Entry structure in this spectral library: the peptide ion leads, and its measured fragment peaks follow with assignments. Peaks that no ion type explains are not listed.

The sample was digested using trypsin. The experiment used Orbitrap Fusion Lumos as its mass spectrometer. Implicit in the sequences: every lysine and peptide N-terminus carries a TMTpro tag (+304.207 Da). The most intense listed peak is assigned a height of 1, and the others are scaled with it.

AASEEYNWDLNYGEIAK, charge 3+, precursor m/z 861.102
• 136.076 (0.309) [imm(Y)]
• 159.091 (0.238) [imm(W)]
• 250.119 (0.060) [int. YN-CO]
• 278.113 (0.138) [int. YN]
• 301.129 (0.092) [int. NW]
• 302.113 (0.097) [int. WD]
• 305.215 (0.108) [cleaved tag]
• 376.251 (0.109) [b1]
• 416.156 (0.140) [int. NWD]
• 447.288 (0.114) [b2]
• 451.319 (0.680) [y1]
• 506.224 (0.066) [int. DLNY]
• 522.356 (1.000) [y2]
• 534.320 (0.088) [b3]
• 635.441 (0.509) [y3]
• 663.360 (0.234) [b4]
• 764.407 (0.056) [a5]
• 764.482 (0.147) [y4]
• 792.405 (0.831) [b5]
• 821.504 (0.668) [y5]
• 937.458 (0.097) [b6-H2O]
• 955.466 (0.397) [b6]
• 984.569 (0.206) [y6]
• 1069.509 (0.618) [b7]
• 1098.606 (0.090) [y7]
• 1370.605 (0.230) [b9]
• 1483.701 (0.117) [b10]
Estimated probability: 0.99

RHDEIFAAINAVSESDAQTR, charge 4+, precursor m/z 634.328
• 158.092 (0.026) [y1-NH3]
• 175.119 (0.036) [y1]
• 189.087 (0.021) [int. SE-CO]
• 217.082 (0.030) [int. SE]
• 228.134 (0.039) [int. IN]
• 259.140 (0.025) [y2-NH3]
• 276.167 (0.022) [y2]
• 299.171 (0.011) [int. AIN]
• 357.204 (0.052) [b3++]
• 387.199 (0.013) [y3-NH3]
• 404.225 (0.020) [y3]
• 421.726 (0.049) [b4++]
• 438.195 (0.014) [y8-H2O++]
• 469.757 (0.020) [b5-NH3++]
• 475.261 (0.183) [y4]
• 478.268 (0.086) [b5++]
• 514.949 (0.054) [b11+++]
• 551.803 (0.197) [b6++]
• 587.320 (0.473) [b7++]
• 590.289 (0.090) [y5]
• 622.839 (1.000) [b8++]
• 677.321 (0.203) [y6]
• 679.381 (0.268) [b9++]
• 736.402 (0.395) [b10++]
• 771.920 (0.151) [b11++]
• 806.365 (0.117) [y7]
• 875.384 (0.037) [y8-H2O]
• 893.394 (0.464) [y8]
• 992.465 (0.075) [y9]
• 1177.546 (0.018) [y11]
• 1244.678 (0.045) [b8]
Estimated probability: 0.99

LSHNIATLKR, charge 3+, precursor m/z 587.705
• 305.214 (0.465) [cleaved tag]
• 312.692 (0.309) [b3-H2O++]
• 321.698 (0.418) [b3++]
• 378.720 (1.000) [b4++]
• 418.298 (0.747) [b1]
• 435.264 (0.255) [b5++]
• 505.331 (0.442) [b2]
• 582.033 (0.479) [precursor-NH3+++]
• 628.891 (0.328) [y8++]
• 642.388 (0.279) [b3]
• 672.408 (0.730) [y9++]
• 703.471 (0.322) [y3-NH3]
• 793.993 (0.433) [b9++]
• 1005.671 (0.274) [y6]
• 1119.717 (0.238) [y7]
Estimated probability: 0.99

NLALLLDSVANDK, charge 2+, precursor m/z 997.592
• 305.214 (0.244) [cleaved tag]
• 391.262 (0.049) [a1]
• 419.257 (0.605) [b1]
• 451.319 (0.761) [y1]
• 504.346 (0.212) [a2]
• 532.341 (0.565) [b2]
• 566.346 (0.238) [y2]
• 575.383 (0.099) [a3]
• 603.378 (0.880) [b3]
• 663.367 (0.030) [y3-NH3]
• 680.388 (0.362) [y3]
• 688.467 (0.086) [a4]
• 716.462 (1.000) [b4]
• 751.425 (0.505) [y4]
• 801.547 (0.060) [a5]
• 829.545 (0.629) [b5]
• 850.494 (0.070) [y5]
• 937.526 (0.411) [y6]
• 942.628 (0.220) [b6]
• 1052.554 (0.281) [y7]
• 1057.655 (0.412) [b7]
• 1126.677 (0.082) [b8-H2O]
• 1144.683 (0.111) [b8]
• 1165.635 (0.217) [y8]
• 1166.641 (0.278) [y8 iso1]
• 1225.748 (0.105) [b9-H2O]
• 1243.754 (0.049) [b9]
• 1278.722 (0.212) [y9]
• 1279.722 (0.251) [y9 iso1]
• 1314.798 (0.083) [b10]
• 1315.800 (0.109) [b10 iso1]
• 1391.805 (0.079) [y10]
• 1428.828 (0.027) [b11]
• 1462.843 (0.034) [y11]
• 1543.852 (0.055) [b12]
Estimated probability: 0.99